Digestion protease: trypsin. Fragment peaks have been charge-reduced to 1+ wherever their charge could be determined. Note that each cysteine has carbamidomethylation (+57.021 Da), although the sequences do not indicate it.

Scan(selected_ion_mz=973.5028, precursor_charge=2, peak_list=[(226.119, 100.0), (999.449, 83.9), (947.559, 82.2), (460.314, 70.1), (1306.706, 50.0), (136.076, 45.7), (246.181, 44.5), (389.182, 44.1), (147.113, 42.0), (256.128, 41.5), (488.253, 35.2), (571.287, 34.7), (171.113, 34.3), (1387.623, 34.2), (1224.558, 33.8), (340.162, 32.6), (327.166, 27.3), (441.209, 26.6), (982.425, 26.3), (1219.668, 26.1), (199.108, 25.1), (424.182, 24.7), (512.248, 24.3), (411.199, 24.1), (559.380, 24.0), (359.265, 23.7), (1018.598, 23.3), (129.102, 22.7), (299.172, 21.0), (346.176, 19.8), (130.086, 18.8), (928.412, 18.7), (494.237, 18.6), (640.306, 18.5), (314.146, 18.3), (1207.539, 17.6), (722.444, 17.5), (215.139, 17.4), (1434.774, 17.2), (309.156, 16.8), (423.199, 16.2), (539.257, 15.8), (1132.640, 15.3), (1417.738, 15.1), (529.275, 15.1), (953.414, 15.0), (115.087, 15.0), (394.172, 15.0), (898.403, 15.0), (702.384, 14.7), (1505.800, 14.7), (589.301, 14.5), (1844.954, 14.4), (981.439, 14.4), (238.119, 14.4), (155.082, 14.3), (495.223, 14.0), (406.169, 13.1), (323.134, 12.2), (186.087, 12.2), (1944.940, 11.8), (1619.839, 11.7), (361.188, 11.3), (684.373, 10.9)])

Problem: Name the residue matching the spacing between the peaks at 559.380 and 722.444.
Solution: The gap amounts to 163.064; the matching residue is tyrosine (Y) at residue mass 163.063.

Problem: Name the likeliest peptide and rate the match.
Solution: TPGANAQSSNAPQYVTLVK, 0.99

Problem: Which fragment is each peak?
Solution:
147.113	y1
246.181	y2
359.265	y3
460.314	y4
559.380	y5
722.444	y6
947.559	y8
1018.598	y9
1132.640	y10
1219.668	y11
1306.706	y12
1505.800	y14
1619.839	y15
1844.954	y18
199.108	b2
256.128	b3
327.166	b4
441.209	b5
512.248	b6
640.306	b7
928.412	b10
999.449	b11
1224.558	b13
1387.623	b14
129.102	y1-H2O
130.086	y1-NH3
1417.738	y13-NH3
238.119	b3-H2O
309.156	b4-H2O
423.199	b5-H2O
424.182	b5-NH3
494.237	b6-H2O
495.223	b6-NH3
981.439	b11-H2O
982.425	b11-NH3
1207.539	b13-NH3
171.113	a2
299.172	a4
155.082	int(PG)
186.087	int(AN)
215.139	int(TL)
226.119	int(PQ)
314.146	int(NAQ)
340.162	int(PGAN)
389.182	int(PQY)
411.199	int(NAPQ)
488.253	int(PQYV)
539.257	int(PGANAQ)
589.301	int(PQYVT)
702.384	int(PQYVTL)
136.076	imm. Y